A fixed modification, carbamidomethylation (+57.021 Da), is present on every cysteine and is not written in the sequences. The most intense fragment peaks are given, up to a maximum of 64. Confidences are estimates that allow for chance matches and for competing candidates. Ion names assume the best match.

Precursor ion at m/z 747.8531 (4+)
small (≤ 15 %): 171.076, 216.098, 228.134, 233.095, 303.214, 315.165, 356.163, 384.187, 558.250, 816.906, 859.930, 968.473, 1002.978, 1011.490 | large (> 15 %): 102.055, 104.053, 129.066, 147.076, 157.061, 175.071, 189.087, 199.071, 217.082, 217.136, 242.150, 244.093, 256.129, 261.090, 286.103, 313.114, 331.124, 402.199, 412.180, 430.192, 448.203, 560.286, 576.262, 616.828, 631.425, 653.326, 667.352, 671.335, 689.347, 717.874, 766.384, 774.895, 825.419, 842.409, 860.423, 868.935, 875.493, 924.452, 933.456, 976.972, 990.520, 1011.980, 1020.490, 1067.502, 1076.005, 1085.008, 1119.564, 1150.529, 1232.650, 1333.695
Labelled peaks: 303.214: y2 +RK | 631.425: y5 +TKV | 875.493: y7 +ED | 990.520: y8 +D | 1119.564: y9 +E | 560.286: y9^2+ | 1232.650: y10 +I | 616.828: y10^2+ | 1333.695: y11 +T | 667.352: y11^2+ | 717.874: y12^2+ +T | 774.895: y13^2+ +N | 825.419: y14^2+ +T | 868.935: y15^2+ +S | 933.456: y16^2+ +E | 976.972: y17^2+ +S | 1020.490: y18^2+ +S | 1085.008: y19^2+ +E | 1150.529: y20^2+ +M | 175.071: b2 +SS | 448.203: b5 +SSV | 576.262: b6 +Q | 689.347: b7 +L | 766.384: y13-NH3^2+ | 816.906: y14-NH3^2+ | 859.930: y15-H2O^2+ | 860.423: y15-NH3^2+ | 924.452: y16-H2O^2+ | 1011.490: y18-H2O^2+ | 1011.980: y18-NH3^2+ | 1076.005: y19-H2O^2+ | 157.061: b2-H2O | 244.093: b3-H2O | 331.124: b4-H2O | 430.192: b5-H2O | 558.250: b6-H2O | 671.335: b7-H2O | 147.076: a2 | 171.076: internal ST-H2O | 189.087: internal ST | 199.071: internal ES-H2O | 216.098: internal TN | 217.082: internal ES | 228.134: internal VQ | 233.095: internal ME-CO | 242.150: internal QL | 261.090: internal ME | 315.165: internal SVQ | 402.199: internal SSVQ | 102.055: E immonium | 104.053: M immonium
Likeliest peptide: SSSSVQLMESSESTNTTIEDEDTKVRK
Confidence in the match: high
Chemical formula: C119H202N34O53S; Cleavages seen: 19 of 26; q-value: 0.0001; Species: Homo sapiens; Observed mass: 2987.383 Da; Order not fixed by the main ion series: S3-V5, E21-D22, T23-V25, R26-K27

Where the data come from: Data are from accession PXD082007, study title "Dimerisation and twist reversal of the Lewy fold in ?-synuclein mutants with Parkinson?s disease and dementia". Source species: Homo sapiens. Experimental condition: material: brain; extract: sarkosyl-insoluble fraction; method: label-free LC-MS/MS, Q Exactive Plus. Proteins were cut into peptides with trypsin. MS2 fragmentation method: HCD.